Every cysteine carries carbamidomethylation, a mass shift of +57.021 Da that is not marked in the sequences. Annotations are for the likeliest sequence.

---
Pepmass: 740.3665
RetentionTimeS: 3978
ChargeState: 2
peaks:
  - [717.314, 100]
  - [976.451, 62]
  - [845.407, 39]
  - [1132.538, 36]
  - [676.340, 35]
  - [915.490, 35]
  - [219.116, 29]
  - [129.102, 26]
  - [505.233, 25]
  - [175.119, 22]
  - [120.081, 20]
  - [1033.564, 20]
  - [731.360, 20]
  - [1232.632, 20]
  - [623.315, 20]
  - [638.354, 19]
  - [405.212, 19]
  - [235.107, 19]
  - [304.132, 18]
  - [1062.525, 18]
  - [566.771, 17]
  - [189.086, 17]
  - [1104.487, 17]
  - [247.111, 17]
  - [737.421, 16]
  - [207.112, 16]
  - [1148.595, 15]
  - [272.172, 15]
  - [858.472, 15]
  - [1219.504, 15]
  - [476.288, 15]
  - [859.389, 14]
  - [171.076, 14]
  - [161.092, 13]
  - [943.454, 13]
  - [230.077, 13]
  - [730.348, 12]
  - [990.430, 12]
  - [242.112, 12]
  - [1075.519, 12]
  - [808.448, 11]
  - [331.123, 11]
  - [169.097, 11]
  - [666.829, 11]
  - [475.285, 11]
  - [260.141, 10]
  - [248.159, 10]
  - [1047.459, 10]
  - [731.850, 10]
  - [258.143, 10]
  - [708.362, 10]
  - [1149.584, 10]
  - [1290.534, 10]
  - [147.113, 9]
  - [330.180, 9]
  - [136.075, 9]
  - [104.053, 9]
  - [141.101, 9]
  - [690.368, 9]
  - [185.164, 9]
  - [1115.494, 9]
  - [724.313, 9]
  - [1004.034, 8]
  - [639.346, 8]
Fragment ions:
| m/z | ion |
|---|---|
| 104.053 | imm(M) |
| 120.081 | imm(F) |
| 175.119 | y1 |
| 207.112 | a2 |
| 235.107 | b2 |
| 258.143 | SIG internal |
| 260.141 | MK internal |
| 330.180 | b3-H2O |
| 331.123 | GSGE internal |
| 405.212 | b4 |
| 505.233 | y5 |
| 566.771 | y11++ |
| 623.315 | y12++ |
| 666.829 | y13++ |
| 717.314 | y7 |
| 731.360 | precursor-H2O++ |
| 731.850 | precursor-NH3++ |
| 845.407 | y8 |
| 976.451 | y9 |
| 1075.519 | y10 |
| 1132.538 | y11 |
Top hit: FSIGVMKPDGSGER
Probability correct: 99%
Alternatives: nothing close
Modifications: none
Intensity explained: 44%
Backbone bonds with an ion: 9 of 13
Order not shown by the fragments: P8-D9, G10-E13

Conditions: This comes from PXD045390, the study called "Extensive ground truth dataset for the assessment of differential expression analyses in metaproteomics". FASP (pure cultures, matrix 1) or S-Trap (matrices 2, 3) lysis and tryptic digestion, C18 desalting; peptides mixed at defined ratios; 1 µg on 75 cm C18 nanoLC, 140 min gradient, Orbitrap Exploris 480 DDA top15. Protease for the digest: trypsin. Which instrument and fragmentation? Orbitrap Exploris 480 and HCD.